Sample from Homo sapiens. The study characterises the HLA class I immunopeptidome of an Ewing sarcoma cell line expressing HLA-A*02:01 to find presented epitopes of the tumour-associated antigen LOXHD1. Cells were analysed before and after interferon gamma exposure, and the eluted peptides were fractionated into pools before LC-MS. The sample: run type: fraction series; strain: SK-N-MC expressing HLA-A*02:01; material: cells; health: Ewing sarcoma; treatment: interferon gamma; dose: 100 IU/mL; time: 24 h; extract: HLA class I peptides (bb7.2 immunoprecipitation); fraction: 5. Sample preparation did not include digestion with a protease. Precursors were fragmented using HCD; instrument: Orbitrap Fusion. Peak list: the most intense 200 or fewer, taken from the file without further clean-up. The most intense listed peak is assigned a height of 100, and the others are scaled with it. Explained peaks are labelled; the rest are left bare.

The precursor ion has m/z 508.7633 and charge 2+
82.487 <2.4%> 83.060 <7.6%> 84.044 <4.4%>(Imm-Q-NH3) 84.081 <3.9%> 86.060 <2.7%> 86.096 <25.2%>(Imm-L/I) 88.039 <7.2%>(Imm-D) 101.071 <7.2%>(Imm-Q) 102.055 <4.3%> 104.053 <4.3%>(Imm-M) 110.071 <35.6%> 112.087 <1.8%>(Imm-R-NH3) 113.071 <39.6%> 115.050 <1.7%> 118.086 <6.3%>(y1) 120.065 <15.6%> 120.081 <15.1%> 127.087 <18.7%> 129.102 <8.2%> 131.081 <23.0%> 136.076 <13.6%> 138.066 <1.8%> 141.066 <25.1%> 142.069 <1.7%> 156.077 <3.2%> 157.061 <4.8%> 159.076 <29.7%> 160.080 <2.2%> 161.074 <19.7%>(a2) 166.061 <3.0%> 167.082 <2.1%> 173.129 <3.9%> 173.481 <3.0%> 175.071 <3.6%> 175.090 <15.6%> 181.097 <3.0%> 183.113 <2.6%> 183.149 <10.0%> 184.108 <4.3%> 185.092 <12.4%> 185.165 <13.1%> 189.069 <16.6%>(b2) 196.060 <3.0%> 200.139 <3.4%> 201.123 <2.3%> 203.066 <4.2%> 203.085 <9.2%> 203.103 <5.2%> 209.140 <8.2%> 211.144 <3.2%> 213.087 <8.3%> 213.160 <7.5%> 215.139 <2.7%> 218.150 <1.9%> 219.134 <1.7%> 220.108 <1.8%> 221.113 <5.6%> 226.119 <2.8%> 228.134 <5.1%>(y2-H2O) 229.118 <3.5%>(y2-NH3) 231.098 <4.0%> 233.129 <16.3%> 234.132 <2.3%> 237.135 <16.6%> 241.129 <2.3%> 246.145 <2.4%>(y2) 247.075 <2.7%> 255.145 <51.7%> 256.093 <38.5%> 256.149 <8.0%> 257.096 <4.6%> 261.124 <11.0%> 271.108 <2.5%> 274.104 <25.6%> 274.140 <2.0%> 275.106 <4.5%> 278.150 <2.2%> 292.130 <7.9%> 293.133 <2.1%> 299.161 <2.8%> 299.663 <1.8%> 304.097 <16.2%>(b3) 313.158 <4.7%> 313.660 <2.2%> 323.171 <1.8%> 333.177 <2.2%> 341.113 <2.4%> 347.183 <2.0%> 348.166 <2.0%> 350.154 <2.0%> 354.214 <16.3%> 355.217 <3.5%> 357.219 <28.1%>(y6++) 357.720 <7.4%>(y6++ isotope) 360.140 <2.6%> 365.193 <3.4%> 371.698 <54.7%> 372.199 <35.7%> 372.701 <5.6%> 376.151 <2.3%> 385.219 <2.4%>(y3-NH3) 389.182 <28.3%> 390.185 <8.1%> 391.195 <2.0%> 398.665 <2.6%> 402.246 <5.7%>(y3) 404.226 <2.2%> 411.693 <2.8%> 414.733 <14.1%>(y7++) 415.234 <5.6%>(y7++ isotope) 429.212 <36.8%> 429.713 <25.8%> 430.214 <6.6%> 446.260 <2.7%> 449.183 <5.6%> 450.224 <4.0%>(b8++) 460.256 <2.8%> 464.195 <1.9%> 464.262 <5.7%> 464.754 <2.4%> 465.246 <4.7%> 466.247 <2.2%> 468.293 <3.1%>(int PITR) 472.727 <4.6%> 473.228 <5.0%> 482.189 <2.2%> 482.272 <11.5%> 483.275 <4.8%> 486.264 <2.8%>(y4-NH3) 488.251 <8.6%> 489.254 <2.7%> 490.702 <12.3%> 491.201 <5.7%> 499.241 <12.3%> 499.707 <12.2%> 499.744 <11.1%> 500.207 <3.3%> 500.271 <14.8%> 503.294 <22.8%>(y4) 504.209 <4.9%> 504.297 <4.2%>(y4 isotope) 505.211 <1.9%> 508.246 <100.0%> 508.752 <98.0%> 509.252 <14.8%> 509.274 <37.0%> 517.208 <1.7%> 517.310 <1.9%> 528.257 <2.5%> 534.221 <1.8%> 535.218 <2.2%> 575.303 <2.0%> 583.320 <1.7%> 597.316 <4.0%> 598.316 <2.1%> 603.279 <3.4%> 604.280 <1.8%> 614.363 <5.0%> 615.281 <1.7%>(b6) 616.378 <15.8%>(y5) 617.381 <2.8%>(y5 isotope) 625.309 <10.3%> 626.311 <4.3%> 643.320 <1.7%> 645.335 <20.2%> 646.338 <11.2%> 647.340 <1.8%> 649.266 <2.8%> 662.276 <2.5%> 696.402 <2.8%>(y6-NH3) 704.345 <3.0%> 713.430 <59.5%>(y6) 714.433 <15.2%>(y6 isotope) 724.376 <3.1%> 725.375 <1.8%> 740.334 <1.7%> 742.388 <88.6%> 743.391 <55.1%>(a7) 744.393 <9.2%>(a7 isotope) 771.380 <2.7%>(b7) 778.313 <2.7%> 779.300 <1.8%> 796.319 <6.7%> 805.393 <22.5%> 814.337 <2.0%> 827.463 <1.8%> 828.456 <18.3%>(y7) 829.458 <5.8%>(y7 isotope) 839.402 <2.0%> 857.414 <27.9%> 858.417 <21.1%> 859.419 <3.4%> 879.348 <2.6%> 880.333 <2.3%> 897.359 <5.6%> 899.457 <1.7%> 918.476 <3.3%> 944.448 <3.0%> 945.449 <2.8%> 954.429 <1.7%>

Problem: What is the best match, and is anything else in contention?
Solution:
  GMDPITRQV (prob. 99%)
Apparently also in the isolation window: ASDPYQVHV [z=2] - b2 159.076, y2 255.145, b3 274.104, y3 354.214, y4 482.272, b5 534.221, y5 645.335, b6 662.276, y6 742.388, y7 857.414, y8 944.448